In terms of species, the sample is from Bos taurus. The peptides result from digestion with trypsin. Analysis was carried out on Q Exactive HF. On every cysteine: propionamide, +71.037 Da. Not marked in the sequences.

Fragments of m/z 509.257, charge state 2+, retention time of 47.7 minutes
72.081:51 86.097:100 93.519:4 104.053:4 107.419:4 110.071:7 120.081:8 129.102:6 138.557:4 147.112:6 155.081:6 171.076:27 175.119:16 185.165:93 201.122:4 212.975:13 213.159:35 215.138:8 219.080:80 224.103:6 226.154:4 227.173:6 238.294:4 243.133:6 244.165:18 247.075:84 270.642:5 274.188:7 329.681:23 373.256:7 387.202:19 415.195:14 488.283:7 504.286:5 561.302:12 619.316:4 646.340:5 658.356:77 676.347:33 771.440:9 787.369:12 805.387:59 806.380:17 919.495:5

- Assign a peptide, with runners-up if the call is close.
  DMLPGPYPK
Probability correct: 99%

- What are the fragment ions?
  86.097: imm(L/I); 104.053: imm(M); 129.102: y1-18; 147.112: y1; 155.081: PG internal; 219.080: a2; 226.154: y2-18; 244.165: y2; 247.075: b2; 329.681: y6^2; 415.195: PGPY internal; 504.286: y4; 561.302: y5; 658.356: y6; 771.440: y7
Likely also present: VLEGMDVVR (2+, m/z 509.27): 175.119: y1; 213.159: b2; 274.188: y2; 373.256: y3; 488.283: y4; 676.347: y6; 805.387: y7